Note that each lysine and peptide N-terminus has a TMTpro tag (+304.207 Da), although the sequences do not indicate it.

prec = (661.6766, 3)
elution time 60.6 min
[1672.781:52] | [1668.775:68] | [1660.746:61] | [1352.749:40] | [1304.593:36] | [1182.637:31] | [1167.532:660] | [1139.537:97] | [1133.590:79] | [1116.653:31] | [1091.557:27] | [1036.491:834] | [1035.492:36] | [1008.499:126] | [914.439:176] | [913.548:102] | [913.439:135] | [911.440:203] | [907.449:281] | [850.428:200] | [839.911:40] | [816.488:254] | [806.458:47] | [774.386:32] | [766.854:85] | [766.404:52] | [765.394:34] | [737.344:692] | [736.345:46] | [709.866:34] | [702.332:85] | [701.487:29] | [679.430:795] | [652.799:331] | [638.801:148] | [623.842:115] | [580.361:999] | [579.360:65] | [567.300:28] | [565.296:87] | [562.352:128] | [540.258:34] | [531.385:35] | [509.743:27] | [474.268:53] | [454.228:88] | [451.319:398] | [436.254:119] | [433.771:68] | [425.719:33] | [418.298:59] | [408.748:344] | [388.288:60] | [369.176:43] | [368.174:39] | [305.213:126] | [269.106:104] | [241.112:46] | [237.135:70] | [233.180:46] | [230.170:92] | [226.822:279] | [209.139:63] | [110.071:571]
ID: MEGDLGEMHVEK
Probability: 0.99
Runners-up: none found
Mods: only the fixed ones; Chemical formula: C72[13C]14H141N17[15N]4O27S2; Calculated mass: 1982.0098 Da; Precursor mass error: -0.9 ppm; Backbone bonds with an ion: 10 of 11; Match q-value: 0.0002; Source protein: AsmA-like C-terminal domain-containing protein (Bd2199, Q6ML23); Location: 330-341; Species: Bdellovibrio bacteriovorus; Residues whose order the peaks leave open: G3-D4
Ions assigned: imm H at 110.071; internal HV-CO at 209.139; internal HV at 237.135; internal MH-CO at 241.112; internal MH at 269.106; tag ion at 305.213; internal MHV at 368.174; y4++ at 408.748; b1 at 436.254; y1 at 451.319; y5++ at 474.268; y2-H2O at 562.352; b2 at 565.296; y7++ at 567.300; y2 at 580.361; y8++ at 623.842; b9++ at 652.799; y3 at 679.430; b10++ at 702.332; y10++ at 709.866; b4 at 737.344; b11++ at 766.854; y11++ at 774.386; y4 at 816.488; b5 at 850.428; b6 at 907.449; a7 at 1008.499; b7 at 1036.491; y7 at 1133.590; a8 at 1139.537; b8 at 1167.532; b9 at 1304.593
Apparently also in the isolation window: LIVAVNSDASTKR (3+, m/z 661.40): b2 at 531.385; b4 at 701.487; b8 at 1116.653; y8 at 1182.637; y10 at 1352.749

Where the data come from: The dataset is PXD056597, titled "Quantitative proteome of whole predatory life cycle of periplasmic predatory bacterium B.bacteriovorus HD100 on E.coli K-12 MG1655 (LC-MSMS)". The sample analysed here came from Bdellovibrio bacteriovorus HD100. Conditions of this sample: strain: HD100 and K-12 MG1655; material: cell pellet; genotype: wild type; medium: Ca/HEPES buffer. Digestion: trypsin. These spectra were measured on Orbitrap Fusion Lumos.